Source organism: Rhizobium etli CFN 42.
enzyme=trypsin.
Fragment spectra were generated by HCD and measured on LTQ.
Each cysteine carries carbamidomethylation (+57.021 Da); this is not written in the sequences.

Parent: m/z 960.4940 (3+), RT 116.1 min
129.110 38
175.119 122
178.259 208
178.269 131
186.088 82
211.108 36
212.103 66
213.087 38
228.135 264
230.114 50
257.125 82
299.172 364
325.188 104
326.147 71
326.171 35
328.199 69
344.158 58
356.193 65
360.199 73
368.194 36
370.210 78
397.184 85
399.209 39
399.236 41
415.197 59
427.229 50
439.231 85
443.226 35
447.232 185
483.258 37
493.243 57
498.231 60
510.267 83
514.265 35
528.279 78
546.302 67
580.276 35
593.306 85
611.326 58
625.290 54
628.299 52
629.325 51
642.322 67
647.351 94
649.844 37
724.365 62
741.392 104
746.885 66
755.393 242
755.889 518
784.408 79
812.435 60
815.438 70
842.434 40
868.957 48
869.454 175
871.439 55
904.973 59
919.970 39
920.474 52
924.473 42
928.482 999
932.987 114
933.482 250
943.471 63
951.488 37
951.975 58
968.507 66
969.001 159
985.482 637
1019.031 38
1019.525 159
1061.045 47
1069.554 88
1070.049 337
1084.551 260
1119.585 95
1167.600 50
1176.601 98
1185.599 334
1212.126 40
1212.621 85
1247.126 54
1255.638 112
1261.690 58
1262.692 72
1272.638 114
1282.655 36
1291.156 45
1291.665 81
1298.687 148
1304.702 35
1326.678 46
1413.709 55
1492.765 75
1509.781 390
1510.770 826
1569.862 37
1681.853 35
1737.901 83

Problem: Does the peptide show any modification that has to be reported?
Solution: Modified: yes (deamidation on N18).

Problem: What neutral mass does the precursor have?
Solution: (m/z − 1.00728) × 3 = 2878.460 Da.

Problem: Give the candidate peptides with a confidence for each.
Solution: INAASANVTTAGAGGLPN(deam)LTVGGSHTVSGQR
Confidence: 99%

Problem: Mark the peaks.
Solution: 1510.770 y15, 985.482 y10, 755.889 y15++, 299.172 b3, 1070.049 y23++, 1185.599 y12, 228.135 b2, 1084.551 y11, 933.482 y20++, 447.232 y4, 869.454 y18++, 969.001 y21++, 1019.525 y22++, 1298.687 y13, 175.119 y1, 1255.638 y27++, 325.188 internal GGLP, 741.392 b8, 1176.601 y25++, 1119.585 y24++, 647.351 y6, 439.231 b5-H2O, 593.306 y12++, 1212.621 y26++ iso1, 1737.901 y18, 510.267 b6-H2O, 257.125 internal NAA, 186.088 internal NA, 1291.665 y28++ iso1, 784.408 y7, 370.210 b4, 528.279 b6, 1492.765 y15-H2O, 360.199 y3, 326.147 internal SHT, 546.302 y5, 642.322 b7, 212.103 internal AAS-H2O, 746.885 y15-H2O++, 724.365 b8-NH3, 812.435 y16++, 904.973 y19++, 344.158 internal NAAS, 493.243 y10++, 1413.709 y14, 871.439 y8, 625.290 b7-NH3, 1247.126 y27-NH3++, 1167.600 b26++, 230.114 internal AAS, 1061.045 y23-H2O++, 1326.678 y29++, 1291.156 y28++, 924.473 y20-H2O++, 1212.126 y26++, 842.434 b9, 213.087 internal PN(deam), 649.844 y13++, 211.108 b2-NH3, 1282.655 y28-NH3++, 326.171 internal LPN(deam)

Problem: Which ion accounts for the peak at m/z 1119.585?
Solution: The signal at m/z 1119.585 corresponds to y24++, namely the last 24 residues (VTTAGAGGLPNLTVGGSHTVSGQR), charge 2+.

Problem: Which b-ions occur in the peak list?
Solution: b2, b3, b4, b6, b7, b8, b9 and b26.

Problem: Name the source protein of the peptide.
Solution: Nodulation protein (Outer membrane efflux protein) (nodTch, Q2K4R6), residues 81 to 111.

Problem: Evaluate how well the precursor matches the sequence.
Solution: The mass error is +2.4 ppm, as the calculated m/z is 960.4917.